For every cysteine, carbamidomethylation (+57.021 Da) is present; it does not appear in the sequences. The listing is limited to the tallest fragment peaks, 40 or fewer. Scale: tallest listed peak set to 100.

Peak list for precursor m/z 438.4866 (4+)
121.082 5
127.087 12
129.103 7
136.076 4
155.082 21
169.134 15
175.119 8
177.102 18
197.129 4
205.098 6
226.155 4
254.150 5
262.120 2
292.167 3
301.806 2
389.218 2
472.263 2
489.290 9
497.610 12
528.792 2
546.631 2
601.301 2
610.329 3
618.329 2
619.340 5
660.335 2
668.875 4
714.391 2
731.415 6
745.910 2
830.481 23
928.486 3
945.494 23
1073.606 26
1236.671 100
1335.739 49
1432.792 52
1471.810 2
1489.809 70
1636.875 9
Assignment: GGFGPVYKDVLESARR
Est. probability: 99%
Mods: none
Molecular formula: C78H123N23O23
Cleavages seen: 11 of 15
Protein match: Threonine synthase (SMACR_08873, A0A8S8ZFR0)
Species: Sordaria macrospora
Measured neutral mass: 1749.917 Da
Residues whose order the peaks leave open: K8-D9, S13-R15
Peak identities:
mz,ion
127.087,int GP-CO
136.076,immonium Y
155.082,int GP
169.134,int PV-CO
175.119,y1
177.102,int GF-CO
197.129,int PV
205.098,int GF
254.150,int GPV
262.120,b3
292.167,int YK
472.263,y4-NH3
489.290,y4
528.792,y9-NH3 2+
601.301,y5-NH3
610.329,y10-NH3 2+
618.329,y5
714.391,y6-NH3
731.415,y6
830.481,y7
928.486,y8-NH3
1073.606,y9
1236.671,y10
1335.739,y11
1432.792,y12
1471.810,y13-H2O
1489.809,y13
1636.875,y14

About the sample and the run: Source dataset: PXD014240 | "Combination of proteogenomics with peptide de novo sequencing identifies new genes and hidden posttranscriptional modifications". Taxonomy: Sordaria macrospora. The sample: strain: R19027 (wild type); genotype: wild type; genome: PRJNA391581; material: mycelium; time: 7 days; medium: BMM liquid medium; method: trypsin digestion, pH 8. Protease: trypsin.